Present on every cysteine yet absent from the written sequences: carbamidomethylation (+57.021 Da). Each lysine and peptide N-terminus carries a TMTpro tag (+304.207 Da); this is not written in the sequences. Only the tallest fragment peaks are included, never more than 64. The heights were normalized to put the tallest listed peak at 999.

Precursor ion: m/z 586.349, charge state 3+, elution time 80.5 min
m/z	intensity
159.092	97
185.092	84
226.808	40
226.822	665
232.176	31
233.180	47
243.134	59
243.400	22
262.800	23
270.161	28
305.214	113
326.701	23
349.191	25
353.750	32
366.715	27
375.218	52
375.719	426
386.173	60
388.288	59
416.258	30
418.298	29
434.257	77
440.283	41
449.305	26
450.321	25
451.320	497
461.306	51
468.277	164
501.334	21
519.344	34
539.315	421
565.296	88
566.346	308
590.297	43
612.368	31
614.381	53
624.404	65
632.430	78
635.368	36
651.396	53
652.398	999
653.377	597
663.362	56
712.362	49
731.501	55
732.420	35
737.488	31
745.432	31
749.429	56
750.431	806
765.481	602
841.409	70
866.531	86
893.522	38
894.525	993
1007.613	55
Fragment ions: 451.320: y1 +K; 566.346: y2 +D; 653.377: y3 +S; 750.431: y4 +P; 375.719: y4++; 468.277: b1 +Y; 539.315: b2 +A; 652.398: b3 +L; 765.481: b4 +L; 894.525: b5 +E; 1007.613: b6 +I; 635.368: y3-H2O; 732.420: y4-H2O; 366.715: y4-H2O++; 440.283: a1; 624.404: a3; 737.488: a4; 866.531: a5; 185.092: internal PS; 243.134: internal LE; 305.214: whole tag
Call: YALLEIPSDK
Conf.: secure
Competing matches: n/a
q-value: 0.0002
Residues the ladder does not order: none

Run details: Proteolysis was carried out with trypsin. Which instrument? Orbitrap Fusion Lumos.